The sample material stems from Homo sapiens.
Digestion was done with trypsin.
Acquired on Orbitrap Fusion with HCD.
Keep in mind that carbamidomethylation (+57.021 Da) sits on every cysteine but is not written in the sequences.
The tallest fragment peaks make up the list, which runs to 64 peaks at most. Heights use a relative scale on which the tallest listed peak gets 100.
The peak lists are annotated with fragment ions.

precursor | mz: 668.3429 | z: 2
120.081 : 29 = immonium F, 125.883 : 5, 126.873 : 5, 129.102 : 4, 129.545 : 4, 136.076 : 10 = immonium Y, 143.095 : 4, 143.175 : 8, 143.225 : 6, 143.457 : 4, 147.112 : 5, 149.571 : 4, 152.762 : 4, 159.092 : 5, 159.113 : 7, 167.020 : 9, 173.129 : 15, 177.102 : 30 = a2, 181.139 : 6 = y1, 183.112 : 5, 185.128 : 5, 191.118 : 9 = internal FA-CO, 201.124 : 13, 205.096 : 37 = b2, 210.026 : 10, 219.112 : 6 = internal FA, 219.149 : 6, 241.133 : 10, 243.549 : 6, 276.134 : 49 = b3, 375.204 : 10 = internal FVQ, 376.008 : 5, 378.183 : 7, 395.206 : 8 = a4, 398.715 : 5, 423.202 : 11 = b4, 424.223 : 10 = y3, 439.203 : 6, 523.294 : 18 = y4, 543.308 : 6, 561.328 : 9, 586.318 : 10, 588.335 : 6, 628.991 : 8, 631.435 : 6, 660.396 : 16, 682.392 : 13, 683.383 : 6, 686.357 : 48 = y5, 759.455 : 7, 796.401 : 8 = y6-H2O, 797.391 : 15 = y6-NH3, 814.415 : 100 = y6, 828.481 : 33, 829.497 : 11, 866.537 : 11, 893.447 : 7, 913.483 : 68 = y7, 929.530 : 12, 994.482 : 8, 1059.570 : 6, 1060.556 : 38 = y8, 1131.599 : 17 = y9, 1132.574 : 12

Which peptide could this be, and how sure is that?
1) GFAFVQYVNER[Label:13C(6)]: 99%

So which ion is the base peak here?
That peak, m/z 814.415, is y6: the last 6 residues (QYVNER), charge 1+.

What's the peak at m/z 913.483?
You are looking at y7 at m/z 913.483, which corresponds to the last 7 residues (VQYVNER), charge 1+.

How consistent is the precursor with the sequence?
The calculated m/z equals 668.3430; accordingly, the error equals -0.2 ppm.